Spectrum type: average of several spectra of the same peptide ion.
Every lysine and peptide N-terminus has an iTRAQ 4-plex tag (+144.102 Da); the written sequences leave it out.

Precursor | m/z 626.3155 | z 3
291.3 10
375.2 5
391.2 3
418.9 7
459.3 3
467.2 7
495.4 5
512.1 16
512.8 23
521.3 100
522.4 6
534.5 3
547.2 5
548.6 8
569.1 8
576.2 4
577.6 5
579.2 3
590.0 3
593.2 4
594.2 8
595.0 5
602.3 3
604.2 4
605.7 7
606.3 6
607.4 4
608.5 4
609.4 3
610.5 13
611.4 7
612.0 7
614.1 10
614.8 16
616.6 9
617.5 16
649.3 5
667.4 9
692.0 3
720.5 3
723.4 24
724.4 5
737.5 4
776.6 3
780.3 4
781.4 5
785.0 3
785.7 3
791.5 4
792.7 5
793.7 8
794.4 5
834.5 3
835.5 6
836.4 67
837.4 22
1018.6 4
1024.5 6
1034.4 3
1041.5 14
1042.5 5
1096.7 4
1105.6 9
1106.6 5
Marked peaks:
y8²⁺: 521.3
b6: 836.4
b5: 723.4
b6 iso1: 837.4
y8: 1041.5
y4: 610.5
y1: 291.3
y5: 667.4
b13²⁺: 793.7
b8²⁺: 548.6
b7²⁺: 467.2
y6: 781.4
y3: 495.4
y8 iso1: 1042.5
b5 iso1: 724.4
b4: 576.2
b8: 1096.7
b11²⁺: 692.0
b12²⁺: 720.5
Suggested sequence: TNTDFLPYNGDGFK (confidence 99%)
Share of listed intensity explained: 54%
Bond coverage: 10 of 13
Species: Arabidopsis thaliana

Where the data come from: The origin of the sample is Arabidopsis thaliana. The technique used to fragment the peptides was CID. Fragment masses are of low resolution, good to about 0.5 m/z.